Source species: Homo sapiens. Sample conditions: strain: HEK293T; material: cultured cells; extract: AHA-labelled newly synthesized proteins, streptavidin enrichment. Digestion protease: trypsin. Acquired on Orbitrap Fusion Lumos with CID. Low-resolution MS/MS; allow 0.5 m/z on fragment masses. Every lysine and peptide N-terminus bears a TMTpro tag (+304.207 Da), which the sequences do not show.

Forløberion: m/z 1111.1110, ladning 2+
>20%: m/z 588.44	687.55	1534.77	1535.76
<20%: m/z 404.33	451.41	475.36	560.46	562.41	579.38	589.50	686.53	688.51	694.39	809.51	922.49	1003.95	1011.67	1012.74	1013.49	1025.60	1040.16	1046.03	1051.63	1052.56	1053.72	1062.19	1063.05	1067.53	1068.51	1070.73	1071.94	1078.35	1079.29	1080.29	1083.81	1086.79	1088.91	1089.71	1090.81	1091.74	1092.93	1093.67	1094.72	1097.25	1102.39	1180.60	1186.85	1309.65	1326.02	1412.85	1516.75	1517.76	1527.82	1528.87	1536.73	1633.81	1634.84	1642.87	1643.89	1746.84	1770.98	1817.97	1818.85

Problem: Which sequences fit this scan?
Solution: VALVPQEEELDDQK
How sure: 99%

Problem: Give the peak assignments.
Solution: y1 at 451.41 | y2 at 579.38 | y3 at 694.39 | y4 at 809.51 | y5 at 922.49 | y6 at 1051.63 | y7 at 1180.60 | y8 at 1309.65 | y10 at 1534.77 | y11 at 1633.81 | y12 at 1746.84 | y13 at 1817.97 | b1 at 404.33 | b2 at 475.36 | b3 at 588.44 | b4 at 687.55 | b10 at 1412.85 | b11 at 1527.82 | b12 at 1642.87 | b13 at 1770.98 | y2-NH3 at 562.41 | y10-H2O at 1516.75 | a3 at 560.46 | b3 isotope at 589.50 | b4 isotope at 688.51 | b11 isotope at 1528.87 | y10 isotope at 1535.76 | y11 isotope at 1634.84 | b12 isotope at 1643.89 | y13 isotope at 1818.85

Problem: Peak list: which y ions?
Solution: y1, y2, y3, y4, y5, y6, y7, y8, y10, y11, y12 and y13.

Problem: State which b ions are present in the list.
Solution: b1, b2, b3, b4, b10, b11, b12 and b13.